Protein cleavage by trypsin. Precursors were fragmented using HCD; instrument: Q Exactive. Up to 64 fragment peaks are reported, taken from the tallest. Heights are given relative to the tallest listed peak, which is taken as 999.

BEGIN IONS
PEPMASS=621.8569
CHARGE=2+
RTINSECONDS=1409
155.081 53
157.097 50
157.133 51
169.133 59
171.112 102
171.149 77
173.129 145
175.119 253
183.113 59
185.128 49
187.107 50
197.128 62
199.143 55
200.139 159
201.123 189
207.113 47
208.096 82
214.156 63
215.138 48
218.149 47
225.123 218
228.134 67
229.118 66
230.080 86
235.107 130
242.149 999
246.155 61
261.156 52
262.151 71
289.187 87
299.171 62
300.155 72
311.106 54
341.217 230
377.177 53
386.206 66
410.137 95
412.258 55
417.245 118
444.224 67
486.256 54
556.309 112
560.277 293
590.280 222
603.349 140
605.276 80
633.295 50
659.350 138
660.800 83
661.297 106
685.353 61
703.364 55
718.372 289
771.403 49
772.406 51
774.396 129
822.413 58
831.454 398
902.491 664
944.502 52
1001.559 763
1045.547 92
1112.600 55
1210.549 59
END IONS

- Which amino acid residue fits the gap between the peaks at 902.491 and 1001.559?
  The distance between the peaks is 99.068, which fits the residue mass of valine (V), 99.068.

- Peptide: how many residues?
  A total of 12 residues.

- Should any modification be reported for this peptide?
  Modifications to report: none.

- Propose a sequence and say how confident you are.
  LQVALDSVQAAK, confident, 99%

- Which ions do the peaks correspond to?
  242.15 is b_2, 1001.56 is y_10, 902.49 is y_9, 831.45 is y_8, 718.37 is y_7, 341.22 is b_3, 225.12 is b_2-17, 201.12 is y_2-17, 200.14 is y_2-18, 603.35 is y_6, 417.25 is y_4, 556.31 is y_11-18^2, 171.11 is int VA, 289.19 is y_3, 300.16 is int ALD, 228.13 is int QV, 229.12 is int LD, 214.16 is a_2, 299.17 is int QVA, 1112.60 is y_11-17, 412.26 is b_4, 157.13 is int AL-28, 187.11 is int SV, 185.13 is int AL, 218.15 is y_2

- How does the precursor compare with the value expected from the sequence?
  Compared with the calculated m/z (621.8563), the error amounts to +1.0 ppm.

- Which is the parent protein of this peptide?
  K(+) efflux antiporter 2, chloroplastic-like (LOC104219237, A0A1U7VP63, Nicotiana sylvestris), residues 239 to 250; the same sequence is also encoded elsewhere (other genes: 2).

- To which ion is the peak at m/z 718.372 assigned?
  The ion y_7 gives the peak at m/z 718.372; it corresponds to the last 7 residues (DSVQAAK), charge 1+.